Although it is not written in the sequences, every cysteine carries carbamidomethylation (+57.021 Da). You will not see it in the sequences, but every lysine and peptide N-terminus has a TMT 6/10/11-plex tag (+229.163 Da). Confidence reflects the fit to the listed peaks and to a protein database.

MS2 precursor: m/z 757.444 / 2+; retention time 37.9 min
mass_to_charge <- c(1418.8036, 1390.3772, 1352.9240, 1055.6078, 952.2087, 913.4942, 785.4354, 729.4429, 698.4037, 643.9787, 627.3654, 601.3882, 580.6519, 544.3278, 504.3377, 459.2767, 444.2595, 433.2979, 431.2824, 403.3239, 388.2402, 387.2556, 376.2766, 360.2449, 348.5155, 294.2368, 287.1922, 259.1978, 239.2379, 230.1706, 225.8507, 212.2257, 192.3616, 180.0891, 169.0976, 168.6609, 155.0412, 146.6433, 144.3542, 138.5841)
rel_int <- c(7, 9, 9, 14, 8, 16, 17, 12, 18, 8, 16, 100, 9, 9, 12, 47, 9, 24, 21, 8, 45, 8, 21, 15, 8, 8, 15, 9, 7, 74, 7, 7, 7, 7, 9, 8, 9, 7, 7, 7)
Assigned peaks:
| m/z | ion |
|---|---|
| 169.0976 | internal AP |
| 230.1706 | tag ion |
| 259.1978 | a1 |
| 287.1922 | b1 |
| 360.2449 | a2 |
| 376.2766 | y1 |
| 388.2402 | b2 |
| 431.2824 | a3 |
| 433.2979 | y2 |
| 444.2595 | y7^2 |
| 459.2767 | b3 |
| 504.3377 | y3 |
| 601.3882 | y4 |
| 627.3654 | b5 |
| 698.4037 | b6 |
| 729.4429 | y5 |
| 785.4354 | b7 |
| 913.4942 | b8 |
| 1055.6078 | y9 |
Best hit: GTAPAASQPAGK
Assignment confidence: confident
Other candidates: none close
Molecular formula: C60[13C]8H114N16[15N]2O20 | Intensity explained: 75% | Bond coverage: 10 of 11 | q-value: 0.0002 | Protein: Protein bassoon (Bsn, O88737) | Protein's organism: Mus musculus | Stretches of unproven order: P4-A5

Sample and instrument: The sample originates from Mus musculus. Conditions of this sample: material: spinal cord, Triton X-100 insoluble fraction; extract: 0.5% Triton X-100 insoluble fraction. Enzyme: trypsin. Instrument used: Orbitrap Fusion Lumos.